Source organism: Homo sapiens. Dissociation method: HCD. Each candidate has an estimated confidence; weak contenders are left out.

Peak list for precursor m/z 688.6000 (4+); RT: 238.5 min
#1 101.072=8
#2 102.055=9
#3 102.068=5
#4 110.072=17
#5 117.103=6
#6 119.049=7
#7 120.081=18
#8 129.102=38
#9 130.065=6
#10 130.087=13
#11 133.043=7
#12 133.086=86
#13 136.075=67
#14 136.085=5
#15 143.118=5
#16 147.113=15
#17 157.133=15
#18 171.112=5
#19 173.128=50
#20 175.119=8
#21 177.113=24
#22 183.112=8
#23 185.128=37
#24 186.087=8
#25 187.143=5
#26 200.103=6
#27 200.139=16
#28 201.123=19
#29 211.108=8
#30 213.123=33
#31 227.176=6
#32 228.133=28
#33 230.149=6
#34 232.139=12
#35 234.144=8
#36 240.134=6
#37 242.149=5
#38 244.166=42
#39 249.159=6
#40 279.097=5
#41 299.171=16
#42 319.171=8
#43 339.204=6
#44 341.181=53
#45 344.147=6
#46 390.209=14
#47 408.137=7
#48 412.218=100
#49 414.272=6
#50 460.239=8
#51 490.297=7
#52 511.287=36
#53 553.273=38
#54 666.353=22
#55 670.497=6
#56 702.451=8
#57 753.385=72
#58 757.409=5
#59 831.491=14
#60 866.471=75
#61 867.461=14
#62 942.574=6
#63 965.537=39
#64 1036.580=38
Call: MFEAFNTPAMYVAIQAVLSLYASGR at M+1
Probability: 90%
Modified residues: none | Explained intensity: 34% | Backbone bonds with an ion: 10 of 24 | Organism: Homo sapiens | Observed mass: 2750.371 Da (M+1 peak)
Marked peaks: y1 at 175.119 | y2 at 232.139 | y3 at 319.171 | y4 at 390.209 | y5 at 553.273 | y6 at 666.353 | y7 at 753.385 | y8 at 866.471 | y9 at 965.537 | y10 at 1036.580 | internal-QAV at 299.171 | immonium Q at 101.072 | immonium E at 102.055 | immonium F at 120.081 | immonium Y at 136.075